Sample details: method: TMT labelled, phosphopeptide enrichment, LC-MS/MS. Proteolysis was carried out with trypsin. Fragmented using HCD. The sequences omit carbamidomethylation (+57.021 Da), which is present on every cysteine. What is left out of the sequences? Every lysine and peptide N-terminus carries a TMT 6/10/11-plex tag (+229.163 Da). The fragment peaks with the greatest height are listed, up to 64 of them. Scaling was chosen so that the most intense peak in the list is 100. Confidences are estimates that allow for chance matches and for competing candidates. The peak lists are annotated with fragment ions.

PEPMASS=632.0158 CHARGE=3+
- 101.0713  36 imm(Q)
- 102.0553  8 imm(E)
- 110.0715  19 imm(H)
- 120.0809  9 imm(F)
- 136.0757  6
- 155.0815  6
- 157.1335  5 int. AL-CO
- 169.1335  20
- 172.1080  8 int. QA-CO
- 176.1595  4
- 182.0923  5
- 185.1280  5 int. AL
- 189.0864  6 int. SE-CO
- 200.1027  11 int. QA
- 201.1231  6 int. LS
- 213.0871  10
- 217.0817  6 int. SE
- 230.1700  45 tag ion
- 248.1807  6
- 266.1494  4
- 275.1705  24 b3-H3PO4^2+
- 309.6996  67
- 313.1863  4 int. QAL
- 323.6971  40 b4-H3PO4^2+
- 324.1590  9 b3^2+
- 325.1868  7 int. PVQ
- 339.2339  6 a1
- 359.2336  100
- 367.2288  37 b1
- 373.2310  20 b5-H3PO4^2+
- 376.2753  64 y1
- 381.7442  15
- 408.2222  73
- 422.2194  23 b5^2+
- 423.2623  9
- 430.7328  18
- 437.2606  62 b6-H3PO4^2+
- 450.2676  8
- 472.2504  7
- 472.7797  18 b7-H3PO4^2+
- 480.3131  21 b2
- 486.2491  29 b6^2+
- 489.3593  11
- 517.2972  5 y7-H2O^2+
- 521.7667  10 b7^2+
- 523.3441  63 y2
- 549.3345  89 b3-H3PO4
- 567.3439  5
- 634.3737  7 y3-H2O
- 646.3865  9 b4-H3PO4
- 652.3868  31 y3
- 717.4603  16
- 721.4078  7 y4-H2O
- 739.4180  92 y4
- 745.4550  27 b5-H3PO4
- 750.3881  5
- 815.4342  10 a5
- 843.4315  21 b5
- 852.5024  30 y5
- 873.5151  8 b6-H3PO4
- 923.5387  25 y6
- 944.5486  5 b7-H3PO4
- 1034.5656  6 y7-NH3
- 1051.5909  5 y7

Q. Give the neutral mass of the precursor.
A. With 1.00728 as the proton mass, (m/z − 1.00728) × 3 = 1893.026 Da.

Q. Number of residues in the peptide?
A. It contains 12 residues.

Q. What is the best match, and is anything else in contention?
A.
  HIS[Phospho]PVQALSEFK	high

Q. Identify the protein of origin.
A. Catenin alpha-2 (Ctnna2, Q61301), residues 937 to 948.